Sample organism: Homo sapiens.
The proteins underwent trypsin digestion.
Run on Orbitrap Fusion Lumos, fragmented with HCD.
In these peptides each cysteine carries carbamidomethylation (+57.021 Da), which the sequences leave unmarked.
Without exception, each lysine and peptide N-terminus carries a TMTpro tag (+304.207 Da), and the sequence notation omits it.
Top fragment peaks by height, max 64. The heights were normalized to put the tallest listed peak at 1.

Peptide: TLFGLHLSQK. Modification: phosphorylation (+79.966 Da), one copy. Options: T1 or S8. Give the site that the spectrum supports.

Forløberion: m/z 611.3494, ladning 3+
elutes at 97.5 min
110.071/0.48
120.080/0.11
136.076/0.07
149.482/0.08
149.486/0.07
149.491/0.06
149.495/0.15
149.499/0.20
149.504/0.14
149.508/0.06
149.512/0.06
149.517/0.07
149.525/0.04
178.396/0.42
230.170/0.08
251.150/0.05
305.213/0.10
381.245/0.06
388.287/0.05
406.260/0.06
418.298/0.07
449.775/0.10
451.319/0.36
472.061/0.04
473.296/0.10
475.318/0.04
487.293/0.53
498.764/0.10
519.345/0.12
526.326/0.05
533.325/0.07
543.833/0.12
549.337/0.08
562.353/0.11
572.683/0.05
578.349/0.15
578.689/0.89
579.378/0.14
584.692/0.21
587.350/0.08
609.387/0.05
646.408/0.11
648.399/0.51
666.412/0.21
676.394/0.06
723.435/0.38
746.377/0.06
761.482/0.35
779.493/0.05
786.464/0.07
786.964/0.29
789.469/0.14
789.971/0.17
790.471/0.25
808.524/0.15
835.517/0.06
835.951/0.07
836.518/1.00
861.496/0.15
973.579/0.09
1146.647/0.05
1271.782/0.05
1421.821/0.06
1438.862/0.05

Site: S8. Peptide: TLFGLHLS[Phospho]QK. Evidence: b6^2 at 487.293, b4 at 723.435 and b5 at 836.518. Fits S8. Does not fit T1.

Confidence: 99%
Labelled peaks:
110.071,imm. H
120.080,imm. F
251.150,internal LH
305.213,cleaved tag
381.245,y4-H3PO4^2
406.260,b1
449.775,y5-H3PO4^2
451.319,y1
487.293,b6^2
498.764,y5^2
519.345,b2
543.833,b7^2
562.353,y2-NH3
578.349,b8-H3PO4^2
578.689,precursor-H3PO4^3
579.378,y2
648.399,b3-H2O
666.412,b3
723.435,b4
746.377,y3
761.482,y4-H3PO4
808.524,a5
836.518,b5
973.579,b6